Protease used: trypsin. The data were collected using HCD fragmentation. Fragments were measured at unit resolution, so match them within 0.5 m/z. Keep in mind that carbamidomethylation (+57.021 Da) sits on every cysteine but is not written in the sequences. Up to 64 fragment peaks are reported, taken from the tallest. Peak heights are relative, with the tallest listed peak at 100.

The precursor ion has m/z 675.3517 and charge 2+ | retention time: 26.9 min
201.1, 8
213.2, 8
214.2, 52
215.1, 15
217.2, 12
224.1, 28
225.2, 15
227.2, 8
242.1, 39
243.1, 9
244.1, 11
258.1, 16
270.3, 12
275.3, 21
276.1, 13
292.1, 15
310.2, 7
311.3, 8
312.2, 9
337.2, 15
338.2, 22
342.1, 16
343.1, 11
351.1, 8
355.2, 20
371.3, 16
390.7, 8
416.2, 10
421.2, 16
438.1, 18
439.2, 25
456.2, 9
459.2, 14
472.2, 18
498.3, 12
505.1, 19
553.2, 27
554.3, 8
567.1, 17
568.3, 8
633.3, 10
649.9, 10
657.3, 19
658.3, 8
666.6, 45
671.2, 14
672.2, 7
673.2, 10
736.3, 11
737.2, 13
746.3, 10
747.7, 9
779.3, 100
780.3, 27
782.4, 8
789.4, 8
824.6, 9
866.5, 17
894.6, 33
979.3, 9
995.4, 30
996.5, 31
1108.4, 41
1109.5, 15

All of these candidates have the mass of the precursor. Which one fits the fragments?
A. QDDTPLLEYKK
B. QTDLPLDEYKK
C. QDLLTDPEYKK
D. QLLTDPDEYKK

D fits best. Ion matches (b and y): 5 for A, 4 for B, 6 for C and 12 for D.

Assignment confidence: 0.99
What each peak is: {"275.3": "y2", "567.1": "y4", "779.3": "y6", "894.6": "y7", "995.4": "y8", "498.3": "y8^2", "1108.4": "y9", "242.1": "b2", "355.2": "b3", "456.2": "b4", "258.1": "y2-17", "421.2": "y3-17", "224.1": "b2-18", "337.2": "b3-18", "338.2": "b3-17", "439.2": "b4-17", "553.2": "b5-18", "214.2": "a2", "438.1": "y3 or b4-18", "666.6": "precursor-18^2", "780.3": "y6 isotope", "1109.5": "y9 isotope"}